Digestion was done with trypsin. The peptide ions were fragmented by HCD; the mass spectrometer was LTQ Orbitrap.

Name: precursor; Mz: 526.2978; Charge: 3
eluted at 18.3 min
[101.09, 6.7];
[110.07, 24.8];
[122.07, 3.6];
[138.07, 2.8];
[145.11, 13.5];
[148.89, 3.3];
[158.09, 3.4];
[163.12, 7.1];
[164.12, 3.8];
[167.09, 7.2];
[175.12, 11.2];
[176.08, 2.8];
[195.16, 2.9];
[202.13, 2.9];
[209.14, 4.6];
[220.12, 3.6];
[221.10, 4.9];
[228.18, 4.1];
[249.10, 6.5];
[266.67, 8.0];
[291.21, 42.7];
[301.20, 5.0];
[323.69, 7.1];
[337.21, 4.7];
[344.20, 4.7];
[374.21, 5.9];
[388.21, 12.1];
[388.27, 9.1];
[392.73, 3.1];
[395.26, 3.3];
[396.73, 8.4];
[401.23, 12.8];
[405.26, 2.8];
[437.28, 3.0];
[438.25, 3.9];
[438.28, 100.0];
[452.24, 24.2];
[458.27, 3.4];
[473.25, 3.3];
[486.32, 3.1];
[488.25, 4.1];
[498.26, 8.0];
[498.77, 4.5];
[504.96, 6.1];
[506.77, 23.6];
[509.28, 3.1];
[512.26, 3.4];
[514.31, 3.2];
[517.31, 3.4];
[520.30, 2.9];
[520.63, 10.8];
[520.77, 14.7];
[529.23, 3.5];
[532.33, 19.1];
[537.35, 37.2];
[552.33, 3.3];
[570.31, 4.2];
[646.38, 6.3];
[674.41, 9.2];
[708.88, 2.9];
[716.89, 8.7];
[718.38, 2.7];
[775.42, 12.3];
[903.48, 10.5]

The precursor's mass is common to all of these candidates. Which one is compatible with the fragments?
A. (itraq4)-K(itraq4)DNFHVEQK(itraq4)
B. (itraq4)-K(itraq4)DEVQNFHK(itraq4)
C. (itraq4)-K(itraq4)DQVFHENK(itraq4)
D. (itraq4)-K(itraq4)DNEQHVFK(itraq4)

D - (itraq4)-K(itraq4)DNEQHVFK(itraq4).

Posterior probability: 99%
What each peak is:
110.07: Imm-H
145.11: tag ion
266.67: b2++
291.21: y1
323.69: b3++
388.21: b4++
438.28: y2
452.24: b5++
512.26: internal QHVF
520.30: p-H2O+++
520.63: p-NH3+++
520.77: b6++
532.33: b2
537.35: y3
570.31: b7++
646.38: b3
674.41: y4
775.42: b4
903.48: b5